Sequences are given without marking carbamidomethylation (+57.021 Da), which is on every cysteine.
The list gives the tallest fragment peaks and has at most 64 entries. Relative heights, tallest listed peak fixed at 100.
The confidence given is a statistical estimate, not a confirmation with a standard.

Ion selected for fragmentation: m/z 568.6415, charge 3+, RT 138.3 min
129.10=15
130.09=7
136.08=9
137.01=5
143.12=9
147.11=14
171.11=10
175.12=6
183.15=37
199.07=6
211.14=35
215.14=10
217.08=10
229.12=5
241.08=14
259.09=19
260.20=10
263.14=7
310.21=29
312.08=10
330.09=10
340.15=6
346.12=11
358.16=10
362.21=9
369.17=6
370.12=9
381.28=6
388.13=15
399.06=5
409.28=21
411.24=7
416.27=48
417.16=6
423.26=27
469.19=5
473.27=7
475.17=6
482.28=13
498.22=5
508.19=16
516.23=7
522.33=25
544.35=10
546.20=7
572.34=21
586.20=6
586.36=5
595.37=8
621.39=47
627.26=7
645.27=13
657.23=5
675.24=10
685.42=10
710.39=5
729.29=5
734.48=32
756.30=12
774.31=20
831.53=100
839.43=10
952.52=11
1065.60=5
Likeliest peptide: VASEEEEVPLVVYLK
Confidence: secure
Mods: none
Formula: C78H126N16O26
Theoretical neutral mass: 1702.9029 Da
Mass error: -0.1 ppm
Explained intensity: 79%
Bond coverage: 11 of 14
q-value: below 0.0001
Observed mass: 1702.903 Da
Order taken from the database: V1-A2, S3-E5
Marked peaks:
ion	m/z
y1-H2O+	129.10
y1-NH3+	130.09
imm(Y)	136.08
a2+	143.12
y1+	147.11
b2+	171.11
int(PL-CO)	183.15
int(SE-H2O)	199.07
int(PL)	211.14
int(SE)	217.08
int(EV)	229.12
int(EE-H2O)	241.08
int(EE)	259.09
y2+	260.20
int(VY)	263.14
int(VPL)	310.21
int(EEV-H2O)	340.15
int(SEE)	346.12
int(EEV)	358.16
int(VVY)	362.21
b4-H2O+	369.17
int(EEE-H2O)	370.12
int(EEE)	388.13
int(VPLV)	409.28
y7++	416.27
int(ASEE)	417.16
y3+	423.26
int(SEEE)	475.17
b5-H2O+	498.22
b5+	516.23
y4+	522.33
int(PLVVY)	572.34
y5+	621.39
b6-H2O+	627.26
b6+	645.27
int(PLVVYL)	685.42
y6+	734.48
b7-H2O+	756.30
b7+	774.31
y7+	831.53
Looks chimeric with: LEQEHLLEDIAHVR, charge 3, m/z 567.97; its peaks: y1+ 175.12, y3+ 411.24, y4+ 482.28, y5+ 595.37, y6+ 710.39, y7+ 839.43, y8+ 952.52, y9+ 1065.60

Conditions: The study's record names Macaca mulatta and Rattus norvegicus. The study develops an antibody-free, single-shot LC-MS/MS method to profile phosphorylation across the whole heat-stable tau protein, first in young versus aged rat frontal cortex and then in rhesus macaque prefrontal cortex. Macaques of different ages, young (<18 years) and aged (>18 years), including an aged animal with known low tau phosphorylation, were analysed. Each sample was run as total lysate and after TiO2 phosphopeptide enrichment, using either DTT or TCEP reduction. Experimental condition: material: dorsolateral prefrontal cortex; time: 15.5 years of age; age group: young; extract: heat-stable fraction, total lysate (unenriched). The sample was digested using trypsin. The data come from Q Exactive.